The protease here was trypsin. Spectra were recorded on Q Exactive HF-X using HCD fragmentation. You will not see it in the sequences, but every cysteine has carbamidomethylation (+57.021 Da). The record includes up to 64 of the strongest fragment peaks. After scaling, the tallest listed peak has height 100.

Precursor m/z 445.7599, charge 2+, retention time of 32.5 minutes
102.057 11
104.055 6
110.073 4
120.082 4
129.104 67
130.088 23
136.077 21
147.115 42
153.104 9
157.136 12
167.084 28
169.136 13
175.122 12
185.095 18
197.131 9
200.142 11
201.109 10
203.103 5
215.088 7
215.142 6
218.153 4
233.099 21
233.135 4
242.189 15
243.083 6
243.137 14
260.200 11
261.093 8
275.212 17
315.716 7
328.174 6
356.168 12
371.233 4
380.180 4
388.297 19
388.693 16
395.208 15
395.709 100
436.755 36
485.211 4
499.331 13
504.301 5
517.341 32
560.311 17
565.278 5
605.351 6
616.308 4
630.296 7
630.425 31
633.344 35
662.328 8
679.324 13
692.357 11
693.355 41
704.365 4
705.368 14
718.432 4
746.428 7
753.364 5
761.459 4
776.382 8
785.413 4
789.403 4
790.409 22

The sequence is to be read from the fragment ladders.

The precursor ion at m/z 445.7599 carries charge 2+, so its neutral mass is 889.505 Da.

y ions in order from the C-terminus, measured from water plus a proton (19.018):
y1 147.115: +128.097 = K
y2 275.212: +128.097 = K
y3 388.297: +113.085 = L/I
y4 517.341: +129.044 = E
y5 630.425: +113.084 = L/I
y6 761.459: +131.034 = M
Delta mass, final y ion to intact peptide (MH+): 129.05 = E

b fragments, read from the N-terminus, starting with one proton (1.007):
b2 261.093: +260.086 = a mass that would fit E + M
b(n) 616.308: +355.215 = a gap that this step does not resolve
End of the b ladder to MH+ - H2O: 256.19 = a mass that would fit K + K

The matching peptide is EMIELKK; 889.494 Da is its calculated mass. The ladders do not distinguish L from I.

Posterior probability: 0.99
Peak assignments:
ion	m/z
y1	147.115
y2	275.212
y3	388.297
y4	517.341
y5	630.425
y5^2	315.716
y6	761.459
b2	261.093
b5	616.308
y1-18	129.104
y1-17	130.088
y4-18	499.331
b2-18	243.083
b3-18	356.168
b4-18	485.211
a1	102.057
a2	233.099
parent-18^2	436.755
int ELK	371.233
Imm-M	104.055